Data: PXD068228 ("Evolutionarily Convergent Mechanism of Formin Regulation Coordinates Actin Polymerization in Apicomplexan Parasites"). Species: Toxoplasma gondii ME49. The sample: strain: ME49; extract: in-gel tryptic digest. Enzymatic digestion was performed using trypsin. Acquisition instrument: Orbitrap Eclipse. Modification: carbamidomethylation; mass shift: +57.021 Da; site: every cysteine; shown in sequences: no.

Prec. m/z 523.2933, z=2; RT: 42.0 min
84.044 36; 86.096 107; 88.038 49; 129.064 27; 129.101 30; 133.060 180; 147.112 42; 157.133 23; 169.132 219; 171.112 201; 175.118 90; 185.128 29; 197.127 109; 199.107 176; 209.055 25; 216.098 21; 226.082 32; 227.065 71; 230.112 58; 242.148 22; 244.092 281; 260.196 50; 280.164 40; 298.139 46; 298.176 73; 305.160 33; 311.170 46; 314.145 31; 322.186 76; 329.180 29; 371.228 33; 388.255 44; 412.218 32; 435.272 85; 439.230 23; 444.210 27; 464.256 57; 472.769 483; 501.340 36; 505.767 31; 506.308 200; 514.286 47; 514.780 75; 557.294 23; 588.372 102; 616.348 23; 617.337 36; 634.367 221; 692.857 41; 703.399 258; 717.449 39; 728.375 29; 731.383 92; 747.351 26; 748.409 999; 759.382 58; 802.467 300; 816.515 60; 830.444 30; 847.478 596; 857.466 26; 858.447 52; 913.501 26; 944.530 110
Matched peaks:
* 175.118 = y1 +R
* 322.186 = y2 +F
* 435.272 = y3 +I
* 506.308 = y4 +A
* 634.367 = y5 +Q
* 748.409 = y6 +N
* 847.478 = y7 +V
* 944.530 = y8 +P
* 472.769 = y8++
* 199.107 = b2 +TP
* 298.176 = b3 +V
* 412.218 = b4 +N
* 305.160 = y2-NH3
* 617.337 = y5-NH3
* 731.383 = y6-NH3
* 830.444 = y7-NH3
* 464.256 = y8-NH3++
* 280.164 = b3-H2O
* 171.112 = a2
* 514.286 = precursor-H2O++
* 514.780 = precursor-NH3++
* 157.133 = int AI-CO
* 169.132 = int PV-CO
* 185.128 = int AI
* 197.127 = int PV
* 311.170 = int PVN
* 314.145 = int NQA
* 439.230 = int PVNQ
* 84.044 = Q-NH3 immonium
* 86.096 = L/I immonium
Leading candidate: TPVNQAIFR
Confidence: high, 99%
Other candidates: n/a
Mods: none | Molecular formula: C47H76N14O13 | Calculated mass: 1044.5716 Da | Error: +0.4 ppm | Protein match: aspartate--tRNA ligase (TGME49_202530, S8F9A0) | Position in protein: 457-465 | Organism: Toxoplasma gondii | Measured neutral mass: 1044.572 Da | Residues whose order the peaks leave open: none